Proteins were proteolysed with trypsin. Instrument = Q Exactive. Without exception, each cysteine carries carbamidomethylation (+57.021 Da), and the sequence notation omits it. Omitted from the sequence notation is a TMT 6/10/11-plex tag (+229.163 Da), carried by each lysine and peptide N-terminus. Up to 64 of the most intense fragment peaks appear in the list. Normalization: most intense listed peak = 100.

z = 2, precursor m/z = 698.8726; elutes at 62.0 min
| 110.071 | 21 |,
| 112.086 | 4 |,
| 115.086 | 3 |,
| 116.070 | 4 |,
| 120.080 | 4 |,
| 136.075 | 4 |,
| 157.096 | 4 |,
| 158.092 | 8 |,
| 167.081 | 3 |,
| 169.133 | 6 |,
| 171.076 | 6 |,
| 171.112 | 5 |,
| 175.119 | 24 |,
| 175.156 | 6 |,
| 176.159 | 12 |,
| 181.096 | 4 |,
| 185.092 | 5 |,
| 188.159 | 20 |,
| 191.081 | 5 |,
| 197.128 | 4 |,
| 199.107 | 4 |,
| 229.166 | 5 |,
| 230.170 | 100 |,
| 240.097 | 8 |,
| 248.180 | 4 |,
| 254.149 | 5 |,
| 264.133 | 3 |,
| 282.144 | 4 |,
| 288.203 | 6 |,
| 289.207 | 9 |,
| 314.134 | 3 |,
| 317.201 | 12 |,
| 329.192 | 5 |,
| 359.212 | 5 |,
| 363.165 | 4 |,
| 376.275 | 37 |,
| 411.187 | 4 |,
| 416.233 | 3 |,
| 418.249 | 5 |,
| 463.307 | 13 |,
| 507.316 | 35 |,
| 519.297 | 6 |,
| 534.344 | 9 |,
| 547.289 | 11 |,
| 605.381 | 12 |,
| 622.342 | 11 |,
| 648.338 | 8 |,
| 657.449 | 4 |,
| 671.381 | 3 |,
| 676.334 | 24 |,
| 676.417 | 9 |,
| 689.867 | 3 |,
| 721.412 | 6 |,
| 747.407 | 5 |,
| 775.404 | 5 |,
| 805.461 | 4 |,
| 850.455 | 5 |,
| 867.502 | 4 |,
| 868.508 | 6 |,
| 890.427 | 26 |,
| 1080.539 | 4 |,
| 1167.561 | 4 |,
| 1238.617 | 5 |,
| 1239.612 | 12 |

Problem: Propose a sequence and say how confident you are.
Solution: STEEVDMK
Probability correct: 99%

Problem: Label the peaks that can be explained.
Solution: {"230.170": "intact tag", "376.275": "y1", "507.316": "y2", "890.427": "b6", "676.334": "b4", "317.201": "b1", "622.342": "y3", "547.289": "b3", "289.207": "a1", "648.338": "a4", "519.297": "a3", "721.412": "y4", "850.455": "y5", "775.404": "b5", "747.407": "a5", "418.249": "b2", "1080.539": "y7", "689.867": "precursor-H2O^2"}

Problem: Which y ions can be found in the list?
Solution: y1, y2, y3, y4, y5 and y7.

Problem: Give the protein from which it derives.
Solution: Ubiquitin carboxyl-terminal hydrolase 16 (USP16, Q9Y5T5), residues 531 to 538.

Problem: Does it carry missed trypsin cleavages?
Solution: The peptide contains none.